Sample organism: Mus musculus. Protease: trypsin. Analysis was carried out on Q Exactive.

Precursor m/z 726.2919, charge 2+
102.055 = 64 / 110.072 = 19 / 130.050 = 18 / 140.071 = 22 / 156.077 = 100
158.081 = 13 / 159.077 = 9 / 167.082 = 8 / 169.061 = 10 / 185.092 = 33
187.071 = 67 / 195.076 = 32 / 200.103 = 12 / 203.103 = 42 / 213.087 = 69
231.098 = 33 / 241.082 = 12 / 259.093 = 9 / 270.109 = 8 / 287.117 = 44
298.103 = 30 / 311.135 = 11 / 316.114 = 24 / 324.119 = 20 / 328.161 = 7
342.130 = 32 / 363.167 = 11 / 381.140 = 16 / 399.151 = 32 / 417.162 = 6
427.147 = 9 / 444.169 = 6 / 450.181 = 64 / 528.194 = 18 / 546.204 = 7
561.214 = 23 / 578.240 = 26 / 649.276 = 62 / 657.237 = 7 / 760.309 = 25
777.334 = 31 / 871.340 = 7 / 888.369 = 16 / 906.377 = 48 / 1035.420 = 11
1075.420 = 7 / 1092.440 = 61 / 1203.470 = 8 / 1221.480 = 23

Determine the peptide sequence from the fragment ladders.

In neutral form, the 2+ precursor at m/z 726.2919 has a mass of 1450.569 Da.

y-ion ladder, read starting at the C-terminus, from H2O plus a proton (19.018):
y1 156.077: +137.059 = H
y2 287.117: +131.040 = M
y3 450.181: +163.064 = Y
y4 578.240: +128.059 = Q
y5 649.276: +71.036 = A
y6 777.334: +128.058 = Q
y7 906.377: +129.043 = E
y8 1035.420: +129.043 = E
y9 1092.440: +57.020 = G
y10 1221.480: +129.040 = E
MH+ exceeds the last y ion by 230.10, corresponding to a gap that fits E + T, or M + V (order open)

b ladder (N-terminus first), start = proton (1.007):
b2 231.098: +230.091 = a gap that fits E + T, or M + V (order open)
b? 417.162: +186.064 = a gap that fits W, or A + D, or E + G (order open)
b? 546.204: +129.042 = E

Putting the steps together: [230.091]EGEEQAQYMH. This is not a full sequence.

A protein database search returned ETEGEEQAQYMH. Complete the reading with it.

ET accounts for the 230.091 gap (calc. 230.090).
Its calculated mass is 1450.567 Da, and the precursor gives 1450.569.

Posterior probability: 0.99
Peak identities: a1 102.055, Imm-H 110.072, y1 156.077, internal EG-CO 159.077, internal EG-H2O 169.061, internal EG 187.071, internal QA 200.103, a2 203.103, b2-H2O 213.087, b2 231.098, internal EE-H2O 241.082, internal EE 259.093, y2 287.117, internal EGE-H2O 298.103, internal EGE 316.114, internal QAQ 328.161, b3-H2O 342.130, internal AQY 363.167, b4-H2O 399.151, b4 417.162, internal GEEQ 444.169, y3 450.181, b5-H2O 528.194, b5 546.204, y4-NH3 561.214, y4 578.240, y5 649.276, b6-H2O 657.237, y6-NH3 760.309, y6 777.334, y7-H2O 888.369, y7 906.377, y8 1035.420, y9-NH3 1075.420, y9 1092.440, y10-H2O 1203.470, y10 1221.480